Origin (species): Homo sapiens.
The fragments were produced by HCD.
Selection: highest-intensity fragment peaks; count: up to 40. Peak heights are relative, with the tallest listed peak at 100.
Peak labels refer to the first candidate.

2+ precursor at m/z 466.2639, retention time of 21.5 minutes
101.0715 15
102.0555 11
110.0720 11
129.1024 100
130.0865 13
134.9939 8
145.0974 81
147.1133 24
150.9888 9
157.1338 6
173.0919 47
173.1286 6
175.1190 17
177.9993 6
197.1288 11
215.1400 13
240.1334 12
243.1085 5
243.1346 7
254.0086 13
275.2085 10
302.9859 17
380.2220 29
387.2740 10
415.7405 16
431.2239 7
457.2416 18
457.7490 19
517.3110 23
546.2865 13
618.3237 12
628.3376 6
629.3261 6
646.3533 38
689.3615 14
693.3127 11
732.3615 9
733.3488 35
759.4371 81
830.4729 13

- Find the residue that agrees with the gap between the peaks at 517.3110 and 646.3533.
  A difference of 129.0423 is observed; it matches glutamate (E), residue mass 129.0426.

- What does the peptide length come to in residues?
  Peptide length = 8 residues.

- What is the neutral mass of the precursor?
  930.513 Da; that is (m/z − 1.00728) times 2.

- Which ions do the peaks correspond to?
  y1 +K = 147.1133, y2 +K = 275.2085, y4 +NQ = 517.3110, y5 +E = 646.3533, y6 +L = 759.4371, y6^2 = 380.2220, y7 +A = 830.4729, y7^2 = 415.7405, b2 +TA = 173.0919, y1-H2O = 129.1024, y1-NH3 = 130.0865, y5-H2O = 628.3376, y5-NH3 = 629.3261, a2 = 145.0974, parent-NH3^2 = 457.7490, internal LE-CO = 215.1400, internal NQ = 243.1085, internal LE = 243.1346, imm. Q = 101.0715, imm. E = 102.0555

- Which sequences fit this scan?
  TALENQKK
Certainty: confident, 99%